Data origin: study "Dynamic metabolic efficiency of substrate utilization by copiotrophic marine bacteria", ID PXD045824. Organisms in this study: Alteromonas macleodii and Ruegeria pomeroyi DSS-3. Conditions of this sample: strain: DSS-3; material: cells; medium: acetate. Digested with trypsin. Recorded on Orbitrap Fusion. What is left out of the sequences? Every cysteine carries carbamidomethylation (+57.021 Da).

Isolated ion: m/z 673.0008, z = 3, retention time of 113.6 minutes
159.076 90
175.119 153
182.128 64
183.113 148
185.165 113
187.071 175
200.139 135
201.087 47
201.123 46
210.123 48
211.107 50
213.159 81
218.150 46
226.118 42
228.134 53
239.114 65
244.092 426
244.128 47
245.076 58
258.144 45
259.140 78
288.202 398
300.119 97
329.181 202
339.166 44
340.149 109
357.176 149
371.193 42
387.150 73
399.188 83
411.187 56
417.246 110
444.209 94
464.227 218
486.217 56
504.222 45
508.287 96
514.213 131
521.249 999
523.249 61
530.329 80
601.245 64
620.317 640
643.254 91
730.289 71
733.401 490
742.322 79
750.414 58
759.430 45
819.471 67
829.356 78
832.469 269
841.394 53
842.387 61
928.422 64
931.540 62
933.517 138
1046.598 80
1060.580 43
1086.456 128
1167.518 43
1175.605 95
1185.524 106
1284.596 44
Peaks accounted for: 175.119 y1+ +R, 464.227 y4+ +GMT, 521.249 y5+ +G, 620.317 y6+ +V, 733.401 y7+ +L, 832.469 y8+ +V, 931.540 y9+ +V, 1060.580 y10+ +E, 1175.605 y11+ +D, 187.071 b2+ +DA, 244.092 b3+ +G, 357.176 b4+ +I, 444.209 b5+ +S, 842.387 b9+, 1086.456 b11+ +DE, 1185.524 b12+ +V, 1284.596 b13+ +V, 259.140 y2-NH3+, 504.222 y5-NH3+, 339.166 b4-H2O+, 523.249 b6-H2O+, 1167.518 b12-H2O+, 159.076 a2+, 329.181 a4+, 183.113 int. IS-H2O, 185.165 int. VL-CO, 201.123 int. IS, 213.159 int. VL, 245.076 int. DE, 258.144 int. GIS, 300.119 int. PSD, 387.150 int. SPSD, 399.188 int. PSDV, 514.213 int. PSDVD, 643.254 int. PSDVDE
Assignment: DAGISPSDVDEVVLVGGMTR (secure, 99%)
Molecular formula: C84H141N23O32S | Monoisotopic mass: 2015.9834 Da | Precursor mass error: -1.4 ppm | Matched intensity: 71% | Backbone bonds with an ion: 13 of 19 | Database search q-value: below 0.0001 | Source protein: Chaperone protein DnaK (dnaK, Q5LWJ6) | Residues: 321-340 | Measured neutral mass: 2015.981 Da | Order not shown by the fragments: D1-A2, P6-V9, G17-T19